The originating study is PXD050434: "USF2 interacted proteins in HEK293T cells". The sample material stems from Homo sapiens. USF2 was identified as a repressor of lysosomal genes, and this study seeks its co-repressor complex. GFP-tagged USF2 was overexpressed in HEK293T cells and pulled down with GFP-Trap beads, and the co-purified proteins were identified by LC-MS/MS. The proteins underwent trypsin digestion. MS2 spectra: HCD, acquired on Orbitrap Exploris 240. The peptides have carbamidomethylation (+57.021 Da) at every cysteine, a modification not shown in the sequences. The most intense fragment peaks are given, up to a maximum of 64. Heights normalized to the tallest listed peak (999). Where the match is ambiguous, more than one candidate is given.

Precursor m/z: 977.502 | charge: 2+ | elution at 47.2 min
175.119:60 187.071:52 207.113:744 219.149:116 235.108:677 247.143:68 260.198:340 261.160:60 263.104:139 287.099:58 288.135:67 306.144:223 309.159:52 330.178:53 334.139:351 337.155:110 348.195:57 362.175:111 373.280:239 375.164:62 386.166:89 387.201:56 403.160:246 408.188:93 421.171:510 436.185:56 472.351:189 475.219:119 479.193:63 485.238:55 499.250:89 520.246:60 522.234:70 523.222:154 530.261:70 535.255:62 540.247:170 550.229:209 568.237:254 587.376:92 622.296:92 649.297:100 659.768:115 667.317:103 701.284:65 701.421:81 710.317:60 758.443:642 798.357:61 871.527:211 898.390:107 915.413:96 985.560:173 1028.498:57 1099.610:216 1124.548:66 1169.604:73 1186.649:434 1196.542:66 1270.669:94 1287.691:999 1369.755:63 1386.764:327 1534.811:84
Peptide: YQEFVTFEDVAVHLTR
Confidence: medium, 75%
Runners-up: none in contention
Measured neutral mass: 1952.989 Da
Fragment assignments: 175.119 y1, 403.160 b3-H2O, 421.171 b3, 540.247 a4, 550.229 b4-H2O, 568.237 b4, 649.297 b5-H2O, 667.317 b5, 898.390 b7-NH3, 915.413 b7, 1169.604 y10-NH3, 1287.691 y11, 1386.764 y12